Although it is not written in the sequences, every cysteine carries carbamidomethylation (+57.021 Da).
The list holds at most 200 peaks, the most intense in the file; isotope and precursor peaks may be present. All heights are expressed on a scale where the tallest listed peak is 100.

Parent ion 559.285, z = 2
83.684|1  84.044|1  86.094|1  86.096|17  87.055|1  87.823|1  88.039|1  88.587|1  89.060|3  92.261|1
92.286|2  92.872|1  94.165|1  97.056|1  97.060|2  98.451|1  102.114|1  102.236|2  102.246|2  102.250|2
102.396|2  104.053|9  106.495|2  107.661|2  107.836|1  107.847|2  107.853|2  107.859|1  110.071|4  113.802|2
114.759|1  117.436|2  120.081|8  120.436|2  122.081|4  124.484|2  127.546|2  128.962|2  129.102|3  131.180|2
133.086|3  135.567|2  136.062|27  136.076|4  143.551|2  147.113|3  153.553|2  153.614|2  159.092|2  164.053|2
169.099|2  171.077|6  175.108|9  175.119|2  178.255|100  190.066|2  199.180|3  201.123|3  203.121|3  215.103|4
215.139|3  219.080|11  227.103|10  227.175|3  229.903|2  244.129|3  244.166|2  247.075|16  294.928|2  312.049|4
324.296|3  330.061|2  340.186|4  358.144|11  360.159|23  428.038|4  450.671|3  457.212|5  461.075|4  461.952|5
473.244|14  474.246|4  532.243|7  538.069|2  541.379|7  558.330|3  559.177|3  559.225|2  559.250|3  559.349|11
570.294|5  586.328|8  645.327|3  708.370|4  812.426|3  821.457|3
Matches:
1. DMIILPEMVG - secure, 99%
Mods: none; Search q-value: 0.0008; Measured neutral mass: 1116.555 Da; Termini: one end was not made by the enzyme
Annotated peaks: 175.108 -> y2, 532.243 -> y5, 645.327 -> y6, 247.075 -> b2, 360.159 -> b3, 473.244 -> b4, 586.328 -> b5, 812.426 -> b7, 88.039 -> a1, 219.080 -> a2, 558.330 -> a5, 340.186 -> internal-LPE, 358.144 -> internal-PEM, 457.212 -> internal-PEMV, 84.044 -> Imm-E-18, 86.096 -> Imm-L/I, 104.053 -> Imm-M, 474.246 -> b4 13C

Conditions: Sample from Homo sapiens. Experimental condition: material: cell lysate affinity pull-down; extract: anti-HA pull-down. Digested with trypsin. Acquisition details: instrument Orbitrap Fusion Lumos, fragmentation HCD.